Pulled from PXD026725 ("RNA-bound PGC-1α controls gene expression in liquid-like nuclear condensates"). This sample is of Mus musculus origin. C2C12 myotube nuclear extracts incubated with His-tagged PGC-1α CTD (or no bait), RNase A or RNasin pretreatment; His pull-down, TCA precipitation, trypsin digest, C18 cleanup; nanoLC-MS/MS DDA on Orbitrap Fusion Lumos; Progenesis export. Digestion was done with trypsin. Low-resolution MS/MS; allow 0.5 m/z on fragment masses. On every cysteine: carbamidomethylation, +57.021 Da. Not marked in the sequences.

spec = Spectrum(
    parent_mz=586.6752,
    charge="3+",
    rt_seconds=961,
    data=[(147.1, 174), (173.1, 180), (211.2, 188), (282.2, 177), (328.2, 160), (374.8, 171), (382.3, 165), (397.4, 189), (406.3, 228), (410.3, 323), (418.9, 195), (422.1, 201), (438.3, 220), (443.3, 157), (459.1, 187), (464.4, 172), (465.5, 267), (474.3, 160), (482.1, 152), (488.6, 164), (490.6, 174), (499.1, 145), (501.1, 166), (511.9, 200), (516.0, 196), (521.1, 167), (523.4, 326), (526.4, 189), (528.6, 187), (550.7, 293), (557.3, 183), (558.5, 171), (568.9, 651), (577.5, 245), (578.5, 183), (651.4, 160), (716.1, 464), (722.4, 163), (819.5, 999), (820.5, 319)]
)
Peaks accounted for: 147.1 y1 | 422.1 y4 | 523.4 y5 | 651.4 y6 | 722.4 y7 | 819.5 y8 | 410.3 y8^2 | 474.3 y9^2 | 716.1 y14^2 | 328.2 b3 | 406.3 b8^2 | 397.4 b8-H2O^2 or a4 | 820.5 y8+i
Putative IDs:
  KAKPLATTQPAKTSTSK (high)
Molecular formula: C76H136N22O25
Calculated monoisotopic mass: 1757.0047 Da
Intensity explained: 41%
Bond coverage: 8 of 16
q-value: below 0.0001
From protein: Microtubule-associated protein 4 (Map4, P27546)
Location: 671-687
Protein's organism: Mus musculus
Observed mass: 1757.004 Da
Residues the ladder does not order: K1-K3, P4-T8, S14-S16